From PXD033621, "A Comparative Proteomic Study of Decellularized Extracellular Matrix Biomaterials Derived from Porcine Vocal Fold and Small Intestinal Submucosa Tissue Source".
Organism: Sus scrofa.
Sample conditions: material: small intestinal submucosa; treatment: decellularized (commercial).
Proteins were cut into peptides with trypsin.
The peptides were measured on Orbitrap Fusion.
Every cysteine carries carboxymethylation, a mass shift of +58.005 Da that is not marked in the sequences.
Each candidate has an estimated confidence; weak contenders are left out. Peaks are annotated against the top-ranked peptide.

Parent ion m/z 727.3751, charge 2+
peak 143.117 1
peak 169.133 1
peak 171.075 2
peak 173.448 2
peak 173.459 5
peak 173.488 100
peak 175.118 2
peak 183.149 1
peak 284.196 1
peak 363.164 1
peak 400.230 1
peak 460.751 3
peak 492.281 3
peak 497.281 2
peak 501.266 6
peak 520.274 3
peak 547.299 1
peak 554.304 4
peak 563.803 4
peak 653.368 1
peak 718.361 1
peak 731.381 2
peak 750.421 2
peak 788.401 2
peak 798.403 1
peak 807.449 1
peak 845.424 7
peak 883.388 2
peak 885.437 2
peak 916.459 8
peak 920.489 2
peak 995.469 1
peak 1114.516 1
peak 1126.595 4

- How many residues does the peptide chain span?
  Residues: 14.

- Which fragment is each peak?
  175.118 y1 +R, 547.299 y4 +PFQ, 731.381 y6 +PS, 788.401 y7 +G, 845.424 y8 +G, 916.459 y9 +A, 1126.595 y11 +PL, 563.803 y11^2, 520.274 b5-18, 718.361 precursor-18^2

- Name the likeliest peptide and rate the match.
  #1 EPTPLAGGPSPFQR [99%]

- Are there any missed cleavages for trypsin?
  The peptide contains none.